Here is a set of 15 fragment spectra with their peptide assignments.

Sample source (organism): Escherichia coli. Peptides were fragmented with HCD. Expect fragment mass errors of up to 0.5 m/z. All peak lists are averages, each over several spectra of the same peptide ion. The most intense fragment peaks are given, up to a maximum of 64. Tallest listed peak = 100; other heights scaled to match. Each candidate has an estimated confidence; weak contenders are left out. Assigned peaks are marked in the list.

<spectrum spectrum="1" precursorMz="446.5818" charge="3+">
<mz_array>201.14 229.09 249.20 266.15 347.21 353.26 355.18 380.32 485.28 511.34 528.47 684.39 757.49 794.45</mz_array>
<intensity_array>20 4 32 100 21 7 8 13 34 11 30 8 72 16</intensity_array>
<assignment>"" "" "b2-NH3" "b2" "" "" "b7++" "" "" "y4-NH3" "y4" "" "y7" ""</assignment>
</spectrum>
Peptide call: HQFAPGATVL[Label:13C(6)]YK - good
Cleavages seen: 4 of 11
Residues whose order the peaks leave open: H1-Q2, F3-P5, G6-A7, V9-K12

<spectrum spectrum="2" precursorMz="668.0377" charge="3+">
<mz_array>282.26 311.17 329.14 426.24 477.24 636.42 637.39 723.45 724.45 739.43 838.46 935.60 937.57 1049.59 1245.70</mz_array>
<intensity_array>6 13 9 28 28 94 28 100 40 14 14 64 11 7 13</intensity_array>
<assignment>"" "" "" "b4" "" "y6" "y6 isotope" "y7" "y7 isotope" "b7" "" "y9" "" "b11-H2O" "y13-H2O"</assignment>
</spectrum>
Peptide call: E[Glu->pyro-Glu]NVTSIIGN[Deamidated]GVVLSPAAL[Label:13C(6)]MK - good
Cleavages seen: 5 of 19
Residues whose order the peaks leave open: E1-T4, S5-I7, G8-V11, V12-L13, P15-K20

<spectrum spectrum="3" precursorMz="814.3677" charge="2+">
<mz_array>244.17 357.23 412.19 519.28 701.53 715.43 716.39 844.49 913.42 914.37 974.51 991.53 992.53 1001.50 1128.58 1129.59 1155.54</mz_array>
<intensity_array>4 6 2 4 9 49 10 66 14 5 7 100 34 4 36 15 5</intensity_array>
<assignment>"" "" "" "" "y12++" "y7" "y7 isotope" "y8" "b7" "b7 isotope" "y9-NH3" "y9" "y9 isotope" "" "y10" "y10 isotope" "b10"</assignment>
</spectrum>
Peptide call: Q[Gln->pyro-Glu]DLC[Carbamidomethyl]HFEGNAQGIR - good
Cleavages seen: 6 of 13
Residues whose order the peaks leave open: Q1-D2, L3-C4, G8-A10, Q11-R14

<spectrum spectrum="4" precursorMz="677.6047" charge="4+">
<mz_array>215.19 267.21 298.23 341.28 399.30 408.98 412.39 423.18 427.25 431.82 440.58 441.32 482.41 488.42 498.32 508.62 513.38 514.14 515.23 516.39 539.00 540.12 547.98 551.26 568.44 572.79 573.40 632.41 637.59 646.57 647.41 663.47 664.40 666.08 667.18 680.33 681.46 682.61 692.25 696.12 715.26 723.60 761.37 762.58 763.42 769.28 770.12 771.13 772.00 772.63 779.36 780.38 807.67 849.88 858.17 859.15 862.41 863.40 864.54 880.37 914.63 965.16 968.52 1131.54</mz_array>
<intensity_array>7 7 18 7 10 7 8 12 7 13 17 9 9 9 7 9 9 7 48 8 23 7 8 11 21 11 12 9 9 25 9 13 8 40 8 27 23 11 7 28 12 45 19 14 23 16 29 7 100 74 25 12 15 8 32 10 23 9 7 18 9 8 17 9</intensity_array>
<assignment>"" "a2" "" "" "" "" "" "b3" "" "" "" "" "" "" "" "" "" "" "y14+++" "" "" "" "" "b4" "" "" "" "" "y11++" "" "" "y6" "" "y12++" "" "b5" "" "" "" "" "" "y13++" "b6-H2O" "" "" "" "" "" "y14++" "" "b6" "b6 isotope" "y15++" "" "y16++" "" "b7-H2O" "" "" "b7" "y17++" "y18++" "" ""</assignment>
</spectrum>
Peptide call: M[Oxidation]FQQEVTITAPN[Deamidated]GL[Label:13C(6)]HTRPAAQFVK - firm
Cleavages seen: 12 of 23
Residues whose order the peaks leave open: M1-Q3, L14-P18, A19-K24

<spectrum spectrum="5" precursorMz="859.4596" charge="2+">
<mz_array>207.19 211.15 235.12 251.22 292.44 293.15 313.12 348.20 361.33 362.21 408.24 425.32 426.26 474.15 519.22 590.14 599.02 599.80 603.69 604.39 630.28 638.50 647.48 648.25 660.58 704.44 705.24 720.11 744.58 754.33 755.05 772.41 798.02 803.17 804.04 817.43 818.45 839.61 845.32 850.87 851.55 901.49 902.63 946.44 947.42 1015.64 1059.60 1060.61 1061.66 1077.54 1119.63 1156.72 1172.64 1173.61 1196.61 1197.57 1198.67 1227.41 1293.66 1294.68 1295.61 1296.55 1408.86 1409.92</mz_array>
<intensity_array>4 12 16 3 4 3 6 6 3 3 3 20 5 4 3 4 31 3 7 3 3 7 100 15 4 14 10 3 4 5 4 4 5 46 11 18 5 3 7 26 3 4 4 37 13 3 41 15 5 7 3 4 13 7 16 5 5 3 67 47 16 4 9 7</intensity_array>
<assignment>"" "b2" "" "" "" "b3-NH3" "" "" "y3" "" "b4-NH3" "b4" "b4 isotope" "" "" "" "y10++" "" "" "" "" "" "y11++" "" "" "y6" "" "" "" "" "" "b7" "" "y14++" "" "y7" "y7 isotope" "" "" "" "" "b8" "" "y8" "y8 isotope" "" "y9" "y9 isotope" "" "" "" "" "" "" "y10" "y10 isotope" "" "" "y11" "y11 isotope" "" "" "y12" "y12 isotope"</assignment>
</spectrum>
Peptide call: LPVDPHLEITEIADR - firm
Cleavages seen: 10 of 14
Residues whose order the peaks leave open: T10-I12, A13-R15

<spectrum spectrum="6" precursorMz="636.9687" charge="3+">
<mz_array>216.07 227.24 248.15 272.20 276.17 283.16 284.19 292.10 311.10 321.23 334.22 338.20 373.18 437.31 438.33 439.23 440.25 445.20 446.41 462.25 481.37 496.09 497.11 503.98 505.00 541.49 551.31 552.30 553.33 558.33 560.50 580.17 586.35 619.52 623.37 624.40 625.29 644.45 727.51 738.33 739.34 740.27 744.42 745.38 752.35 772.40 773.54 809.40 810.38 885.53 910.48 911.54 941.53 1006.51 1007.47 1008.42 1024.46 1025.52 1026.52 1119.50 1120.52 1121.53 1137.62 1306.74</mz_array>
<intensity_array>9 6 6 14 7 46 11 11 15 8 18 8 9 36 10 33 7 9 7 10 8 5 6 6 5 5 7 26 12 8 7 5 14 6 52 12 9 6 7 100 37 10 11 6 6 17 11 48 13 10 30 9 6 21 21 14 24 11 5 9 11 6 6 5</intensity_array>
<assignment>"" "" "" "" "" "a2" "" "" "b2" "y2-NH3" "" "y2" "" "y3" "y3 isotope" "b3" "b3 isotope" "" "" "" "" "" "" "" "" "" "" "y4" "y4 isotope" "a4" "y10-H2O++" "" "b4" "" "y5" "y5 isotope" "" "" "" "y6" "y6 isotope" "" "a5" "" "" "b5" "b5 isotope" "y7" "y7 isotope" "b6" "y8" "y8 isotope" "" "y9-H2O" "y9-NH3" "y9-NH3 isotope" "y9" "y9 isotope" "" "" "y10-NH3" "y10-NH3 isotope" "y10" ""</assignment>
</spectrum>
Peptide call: FYQFWINTADADVYR - firm
Cleavages seen: 12 of 14
Residues whose order the peaks leave open: F1-Y2, Y14-R15

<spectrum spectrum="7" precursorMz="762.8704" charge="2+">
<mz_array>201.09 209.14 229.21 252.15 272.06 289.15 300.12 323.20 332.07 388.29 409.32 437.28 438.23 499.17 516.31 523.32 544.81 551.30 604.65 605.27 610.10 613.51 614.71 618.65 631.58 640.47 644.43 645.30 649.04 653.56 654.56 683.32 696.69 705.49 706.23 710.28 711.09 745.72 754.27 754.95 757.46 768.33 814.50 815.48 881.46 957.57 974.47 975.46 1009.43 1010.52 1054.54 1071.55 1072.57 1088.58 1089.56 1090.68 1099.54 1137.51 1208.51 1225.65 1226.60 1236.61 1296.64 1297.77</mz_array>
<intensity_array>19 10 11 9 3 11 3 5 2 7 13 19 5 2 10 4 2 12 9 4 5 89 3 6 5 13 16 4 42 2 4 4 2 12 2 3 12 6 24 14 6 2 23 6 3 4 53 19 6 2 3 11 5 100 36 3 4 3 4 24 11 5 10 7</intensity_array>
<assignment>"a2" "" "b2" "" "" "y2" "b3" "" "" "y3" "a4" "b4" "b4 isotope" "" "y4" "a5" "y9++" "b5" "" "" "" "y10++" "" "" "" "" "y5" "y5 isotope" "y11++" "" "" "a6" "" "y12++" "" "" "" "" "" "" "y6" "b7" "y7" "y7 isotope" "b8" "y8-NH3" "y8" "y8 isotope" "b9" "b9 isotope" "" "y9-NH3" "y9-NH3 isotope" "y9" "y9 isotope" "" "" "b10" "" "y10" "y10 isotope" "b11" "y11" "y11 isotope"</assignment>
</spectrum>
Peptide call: DIAHNC[Carbamidomethyl]GLQQVNR - firm
Cleavages seen: 11 of 12
Residues whose order the peaks leave open: N12-R13

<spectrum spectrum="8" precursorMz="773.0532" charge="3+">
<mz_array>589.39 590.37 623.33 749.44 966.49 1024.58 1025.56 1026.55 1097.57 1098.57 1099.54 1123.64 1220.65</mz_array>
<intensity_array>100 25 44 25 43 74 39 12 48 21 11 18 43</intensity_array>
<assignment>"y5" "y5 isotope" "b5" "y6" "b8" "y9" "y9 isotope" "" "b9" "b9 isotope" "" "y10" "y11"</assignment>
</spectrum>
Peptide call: LDEHQPVFMPVGAFC[Carbamidomethyl]PPL[Label:13C(6)]EK - good
Cleavages seen: 7 of 19
Residues whose order the peaks leave open: L1-Q5, P6-F8, G12-F14, P16-K20

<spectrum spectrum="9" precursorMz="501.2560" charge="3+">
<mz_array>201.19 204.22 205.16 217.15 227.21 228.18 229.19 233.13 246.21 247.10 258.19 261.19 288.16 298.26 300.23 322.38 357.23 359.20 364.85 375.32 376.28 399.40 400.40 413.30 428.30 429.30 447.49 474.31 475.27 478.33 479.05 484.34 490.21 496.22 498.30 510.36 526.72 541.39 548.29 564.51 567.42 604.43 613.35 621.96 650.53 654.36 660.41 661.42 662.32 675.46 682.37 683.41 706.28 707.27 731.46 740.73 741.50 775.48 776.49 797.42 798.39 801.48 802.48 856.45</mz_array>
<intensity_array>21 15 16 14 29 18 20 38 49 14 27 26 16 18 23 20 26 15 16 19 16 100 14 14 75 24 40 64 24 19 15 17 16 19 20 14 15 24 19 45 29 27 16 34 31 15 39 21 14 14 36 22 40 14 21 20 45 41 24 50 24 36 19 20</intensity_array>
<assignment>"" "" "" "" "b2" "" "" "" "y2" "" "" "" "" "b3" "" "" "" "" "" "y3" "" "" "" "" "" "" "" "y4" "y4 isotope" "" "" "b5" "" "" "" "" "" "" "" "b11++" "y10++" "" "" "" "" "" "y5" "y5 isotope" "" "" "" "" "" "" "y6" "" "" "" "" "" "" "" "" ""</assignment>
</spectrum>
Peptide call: IIAADN[Deamidated]GDAWVEVK - firm
Cleavages seen: 9 of 13
Residues whose order the peaks leave open: N6-D8, V13-K14

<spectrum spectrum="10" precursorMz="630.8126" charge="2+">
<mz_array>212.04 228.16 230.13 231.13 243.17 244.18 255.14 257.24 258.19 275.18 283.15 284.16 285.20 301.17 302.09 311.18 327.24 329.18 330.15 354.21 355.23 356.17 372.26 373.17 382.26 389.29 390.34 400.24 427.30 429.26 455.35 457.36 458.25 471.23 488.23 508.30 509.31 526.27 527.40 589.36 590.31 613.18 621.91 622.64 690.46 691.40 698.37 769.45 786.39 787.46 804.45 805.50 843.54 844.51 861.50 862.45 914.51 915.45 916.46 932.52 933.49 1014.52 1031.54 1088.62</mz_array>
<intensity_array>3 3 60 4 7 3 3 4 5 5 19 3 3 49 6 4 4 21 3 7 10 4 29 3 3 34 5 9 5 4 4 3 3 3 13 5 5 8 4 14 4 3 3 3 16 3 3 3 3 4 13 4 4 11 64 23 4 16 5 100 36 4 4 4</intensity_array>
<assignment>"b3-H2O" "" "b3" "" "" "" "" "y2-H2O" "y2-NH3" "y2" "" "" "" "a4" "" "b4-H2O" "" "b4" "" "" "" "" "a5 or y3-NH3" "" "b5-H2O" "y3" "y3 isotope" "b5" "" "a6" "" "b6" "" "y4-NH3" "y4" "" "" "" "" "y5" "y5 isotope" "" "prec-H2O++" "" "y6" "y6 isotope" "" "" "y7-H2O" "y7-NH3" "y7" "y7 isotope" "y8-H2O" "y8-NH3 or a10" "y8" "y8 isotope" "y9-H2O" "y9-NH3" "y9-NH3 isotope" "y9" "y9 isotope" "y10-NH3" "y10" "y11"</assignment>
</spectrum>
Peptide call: N[Deamidated]GGVAGNTTVNQK - firm
Cleavages seen: 10 of 12
Residues whose order the peaks leave open: N1-G2, Q12-K13

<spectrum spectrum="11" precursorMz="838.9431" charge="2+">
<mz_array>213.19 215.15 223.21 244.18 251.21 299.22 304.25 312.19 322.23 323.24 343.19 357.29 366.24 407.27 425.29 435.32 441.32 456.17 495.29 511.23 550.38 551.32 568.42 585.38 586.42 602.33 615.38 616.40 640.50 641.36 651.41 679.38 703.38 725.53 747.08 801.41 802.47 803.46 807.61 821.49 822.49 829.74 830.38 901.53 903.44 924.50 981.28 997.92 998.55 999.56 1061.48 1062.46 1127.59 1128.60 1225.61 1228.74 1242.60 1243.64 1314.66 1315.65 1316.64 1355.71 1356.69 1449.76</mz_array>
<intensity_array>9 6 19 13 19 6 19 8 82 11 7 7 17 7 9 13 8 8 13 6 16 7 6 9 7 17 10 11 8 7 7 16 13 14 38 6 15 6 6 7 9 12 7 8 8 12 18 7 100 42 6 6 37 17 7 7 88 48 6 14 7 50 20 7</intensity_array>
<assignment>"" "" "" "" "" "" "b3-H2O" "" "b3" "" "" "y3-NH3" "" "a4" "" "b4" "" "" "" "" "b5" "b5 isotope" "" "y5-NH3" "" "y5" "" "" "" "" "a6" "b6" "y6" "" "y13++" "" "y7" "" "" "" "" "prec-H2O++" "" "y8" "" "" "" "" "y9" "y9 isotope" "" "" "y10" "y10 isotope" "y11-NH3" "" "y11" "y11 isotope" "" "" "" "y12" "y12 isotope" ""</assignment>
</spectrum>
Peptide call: AIHIDEPVVTPMQAR - firm
Cleavages seen: 9 of 14
Residues whose order the peaks leave open: A1-I2, P11-R15

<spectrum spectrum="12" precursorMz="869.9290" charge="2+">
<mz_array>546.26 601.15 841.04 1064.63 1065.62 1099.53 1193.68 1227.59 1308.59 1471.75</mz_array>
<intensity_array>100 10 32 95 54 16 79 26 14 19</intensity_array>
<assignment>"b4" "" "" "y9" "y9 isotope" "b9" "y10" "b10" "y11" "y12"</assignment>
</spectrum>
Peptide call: Q[Gln->pyro-Glu]RYDEPTLIQHAER - good
Cleavages seen: 6 of 13
Residues whose order the peaks leave open: Q1-R2, P6-I9, H11-R14

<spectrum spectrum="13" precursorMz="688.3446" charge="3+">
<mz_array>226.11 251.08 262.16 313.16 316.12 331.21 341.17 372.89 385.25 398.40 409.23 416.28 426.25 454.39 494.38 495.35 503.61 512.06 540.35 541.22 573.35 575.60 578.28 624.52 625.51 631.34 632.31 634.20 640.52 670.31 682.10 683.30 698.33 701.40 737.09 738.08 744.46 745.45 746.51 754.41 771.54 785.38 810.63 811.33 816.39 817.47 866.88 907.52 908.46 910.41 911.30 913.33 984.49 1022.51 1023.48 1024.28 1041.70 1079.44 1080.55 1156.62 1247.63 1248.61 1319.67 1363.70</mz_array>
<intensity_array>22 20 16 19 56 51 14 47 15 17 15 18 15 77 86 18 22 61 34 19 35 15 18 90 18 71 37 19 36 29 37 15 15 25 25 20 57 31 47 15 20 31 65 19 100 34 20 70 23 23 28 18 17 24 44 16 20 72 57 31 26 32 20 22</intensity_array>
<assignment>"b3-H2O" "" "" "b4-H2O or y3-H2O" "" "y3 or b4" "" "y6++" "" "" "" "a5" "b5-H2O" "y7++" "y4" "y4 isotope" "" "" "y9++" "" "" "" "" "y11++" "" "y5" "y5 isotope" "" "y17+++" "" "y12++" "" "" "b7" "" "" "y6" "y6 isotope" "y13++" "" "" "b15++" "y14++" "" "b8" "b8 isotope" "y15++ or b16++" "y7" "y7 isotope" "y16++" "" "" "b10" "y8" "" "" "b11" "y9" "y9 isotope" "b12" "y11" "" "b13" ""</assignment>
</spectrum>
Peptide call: GSVSLKEDPAGN[Deamidated]YIHYGVR - firm
Cleavages seen: 12 of 18
Residues whose order the peaks leave open: G1-S2, S4-L5, P9-A10, Y16-R19

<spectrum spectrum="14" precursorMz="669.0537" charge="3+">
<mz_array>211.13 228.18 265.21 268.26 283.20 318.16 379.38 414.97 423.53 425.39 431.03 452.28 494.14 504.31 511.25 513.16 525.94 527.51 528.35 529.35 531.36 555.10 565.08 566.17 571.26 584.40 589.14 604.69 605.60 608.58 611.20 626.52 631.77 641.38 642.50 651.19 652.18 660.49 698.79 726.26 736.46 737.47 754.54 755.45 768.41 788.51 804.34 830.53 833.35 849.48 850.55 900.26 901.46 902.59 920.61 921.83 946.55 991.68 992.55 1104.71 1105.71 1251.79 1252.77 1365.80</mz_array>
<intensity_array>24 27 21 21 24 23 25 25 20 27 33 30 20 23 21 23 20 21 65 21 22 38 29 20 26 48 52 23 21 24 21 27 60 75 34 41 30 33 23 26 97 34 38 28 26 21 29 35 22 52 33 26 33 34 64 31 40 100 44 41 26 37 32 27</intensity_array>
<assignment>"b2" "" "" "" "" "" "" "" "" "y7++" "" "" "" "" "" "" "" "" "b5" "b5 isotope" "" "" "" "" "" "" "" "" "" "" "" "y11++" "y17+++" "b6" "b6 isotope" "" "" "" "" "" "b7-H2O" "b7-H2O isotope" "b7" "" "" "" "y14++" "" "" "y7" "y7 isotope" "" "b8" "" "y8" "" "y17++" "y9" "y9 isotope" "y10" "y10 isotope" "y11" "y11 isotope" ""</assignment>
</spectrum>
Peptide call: LPSTELIFIAAL[Label:13C(6)]FHDIAK - firm
Cleavages seen: 10 of 17
Residues whose order the peaks leave open: S3-T4, L12-K18

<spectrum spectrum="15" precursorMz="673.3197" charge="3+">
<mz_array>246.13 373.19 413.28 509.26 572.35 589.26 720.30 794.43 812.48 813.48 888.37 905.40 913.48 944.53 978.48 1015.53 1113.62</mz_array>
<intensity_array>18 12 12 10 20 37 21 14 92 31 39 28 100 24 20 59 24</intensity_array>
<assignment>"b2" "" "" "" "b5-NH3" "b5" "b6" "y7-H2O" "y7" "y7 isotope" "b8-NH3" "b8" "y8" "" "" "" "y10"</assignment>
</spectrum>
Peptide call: NMQNTMGQVTTSAEQML[Label:13C(6)]K - good
Cleavages seen: 6 of 17
Residues whose order the peaks leave open: N1-M2, Q3-T5, G7-Q8, V9-T10, S12-K18